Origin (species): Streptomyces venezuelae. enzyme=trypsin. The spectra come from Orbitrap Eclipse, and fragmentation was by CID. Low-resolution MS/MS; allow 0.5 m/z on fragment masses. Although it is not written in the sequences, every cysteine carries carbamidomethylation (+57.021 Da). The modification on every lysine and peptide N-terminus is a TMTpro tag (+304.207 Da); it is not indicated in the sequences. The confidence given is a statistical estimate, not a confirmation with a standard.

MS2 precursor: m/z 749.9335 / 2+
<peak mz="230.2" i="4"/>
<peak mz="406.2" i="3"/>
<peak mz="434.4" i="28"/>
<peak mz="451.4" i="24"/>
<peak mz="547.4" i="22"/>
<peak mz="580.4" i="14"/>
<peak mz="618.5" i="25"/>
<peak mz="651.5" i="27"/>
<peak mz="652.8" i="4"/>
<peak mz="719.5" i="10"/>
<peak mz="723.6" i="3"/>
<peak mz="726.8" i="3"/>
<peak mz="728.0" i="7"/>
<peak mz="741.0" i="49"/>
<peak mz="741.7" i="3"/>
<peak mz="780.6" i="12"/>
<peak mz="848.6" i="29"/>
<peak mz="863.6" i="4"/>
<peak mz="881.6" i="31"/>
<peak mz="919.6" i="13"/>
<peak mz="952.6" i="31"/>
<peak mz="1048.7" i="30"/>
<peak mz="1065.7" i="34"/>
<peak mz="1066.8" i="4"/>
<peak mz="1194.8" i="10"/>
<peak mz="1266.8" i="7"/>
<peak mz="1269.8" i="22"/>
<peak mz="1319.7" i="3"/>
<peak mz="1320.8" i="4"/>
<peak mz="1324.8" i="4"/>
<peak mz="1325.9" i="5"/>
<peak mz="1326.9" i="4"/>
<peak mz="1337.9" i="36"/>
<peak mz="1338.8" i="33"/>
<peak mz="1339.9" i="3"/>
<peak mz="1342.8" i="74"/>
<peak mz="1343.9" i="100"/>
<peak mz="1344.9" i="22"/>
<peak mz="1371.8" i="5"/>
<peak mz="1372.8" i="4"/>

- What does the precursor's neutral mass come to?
  Mass (neutral) 1497.852 Da, computed as (m/z − 1.00728) × 2.

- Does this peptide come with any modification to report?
  No modification to report.

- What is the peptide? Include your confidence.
  ELATEAEK - high, 99%

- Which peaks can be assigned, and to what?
  - prec-H2O^2, 741.0
- y7, 1065.7
- y5, 881.6
- y6, 952.6
- b7, 1048.7
- b5, 848.6
- b1, 434.4
- y3, 651.5
- b3, 618.5
- y1, 451.4
- b2, 547.4
- y2, 580.4
- b6, 919.6
- y4, 780.6
- b4, 719.5
- y5-H2O, 863.6
- y7 isotope, 1066.8

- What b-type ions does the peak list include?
  b1, b2, b3, b4, b5, b6 and b7.

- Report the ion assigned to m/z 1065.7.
  Ion: y7. m/z: 1065.7. Corresponds to the last 7 residues (LATEAEK), charge 1+.

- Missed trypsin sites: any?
  Zero missed sites.

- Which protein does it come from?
  DUF349 domain-containing protein (DEJ46_32530, A0A5P2AZR3), residues 281 to 288.